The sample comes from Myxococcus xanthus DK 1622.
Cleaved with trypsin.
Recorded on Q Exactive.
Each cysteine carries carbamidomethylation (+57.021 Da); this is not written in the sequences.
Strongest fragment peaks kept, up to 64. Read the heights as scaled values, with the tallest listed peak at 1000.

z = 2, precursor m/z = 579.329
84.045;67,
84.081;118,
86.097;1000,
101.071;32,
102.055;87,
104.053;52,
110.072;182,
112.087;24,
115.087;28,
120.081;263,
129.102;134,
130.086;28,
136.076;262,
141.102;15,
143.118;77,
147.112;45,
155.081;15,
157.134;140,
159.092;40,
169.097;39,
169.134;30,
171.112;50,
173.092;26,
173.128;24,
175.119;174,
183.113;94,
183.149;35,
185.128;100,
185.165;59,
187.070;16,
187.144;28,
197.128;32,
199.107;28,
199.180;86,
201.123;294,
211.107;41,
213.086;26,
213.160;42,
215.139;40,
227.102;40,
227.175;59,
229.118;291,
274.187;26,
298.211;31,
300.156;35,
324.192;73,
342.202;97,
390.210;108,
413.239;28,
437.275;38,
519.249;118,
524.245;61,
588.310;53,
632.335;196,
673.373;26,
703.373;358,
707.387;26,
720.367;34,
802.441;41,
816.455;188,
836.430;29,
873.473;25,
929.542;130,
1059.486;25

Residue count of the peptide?
Residues: 11.

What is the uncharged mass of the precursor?
1156.643 Da; that is (m/z − 1.00728) times 2.

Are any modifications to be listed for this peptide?
Negative.

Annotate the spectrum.
  175.119 y1 +R
  390.210 y4 +GSA
  519.249 y5 +E
  632.335 y6 +L
  703.373 y7 +A
  816.455 y8 +L
  929.542 y9 +L
  229.118 b2 +EV
  342.202 b3 +L
  211.107 b2-H2O
  324.192 b3-H2O
  437.275 b4-H2O
  102.055 a1
  201.123 a2
  157.134 internal-LA-CO
  185.128 internal-LA
  185.165 internal-VL-CO
  187.070 internal-EG
  199.180 internal-LL-CO
  213.160 internal-VL
  227.175 internal-LL
  298.211 internal-LLA
  300.156 internal-LEG
  84.045 immonium E-H2O
  86.097 immonium L/I
  112.087 immonium R-NH3

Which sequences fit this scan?
EVLLALEGSAR
Match confidence: confident

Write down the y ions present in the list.
y1, y4, y5, y6, y7, y8 and y9.